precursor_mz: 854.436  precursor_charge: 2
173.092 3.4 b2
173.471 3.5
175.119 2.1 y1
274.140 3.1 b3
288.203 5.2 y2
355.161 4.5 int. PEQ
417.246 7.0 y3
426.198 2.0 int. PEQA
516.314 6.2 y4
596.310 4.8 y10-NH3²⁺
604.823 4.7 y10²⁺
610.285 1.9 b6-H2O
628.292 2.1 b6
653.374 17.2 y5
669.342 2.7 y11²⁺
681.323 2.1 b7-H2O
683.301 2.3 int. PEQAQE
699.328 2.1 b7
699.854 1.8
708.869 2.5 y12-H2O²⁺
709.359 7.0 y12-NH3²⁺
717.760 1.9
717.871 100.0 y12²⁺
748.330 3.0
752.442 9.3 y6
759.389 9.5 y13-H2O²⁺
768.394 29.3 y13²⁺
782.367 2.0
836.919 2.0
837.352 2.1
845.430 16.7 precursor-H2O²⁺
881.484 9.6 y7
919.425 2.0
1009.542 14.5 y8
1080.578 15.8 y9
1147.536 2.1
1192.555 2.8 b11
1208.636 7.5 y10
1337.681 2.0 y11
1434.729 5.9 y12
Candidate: TATPEQAQEVHVEIR, 0.99
Mods: none
Molecular formula: C72H118N22O26
Bond coverage: 13 of 14
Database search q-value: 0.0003
Source protein: Triosephosphate isomerase (tpi1, B6K664)

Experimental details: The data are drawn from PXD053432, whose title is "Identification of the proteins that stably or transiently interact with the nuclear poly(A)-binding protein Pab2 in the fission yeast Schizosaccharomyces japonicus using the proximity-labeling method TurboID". Biological source: Schizosaccharomyces japonicus. The sample: material: vegetative cells; genotype: Pab2-TurboID fusion; treatment: bait: Pab2-TurboID proximity labeling; extract: streptavidin enrichment of biotinylated proteins. Digest: trypsin. These are HCD spectra acquired on Orbitrap Fusion.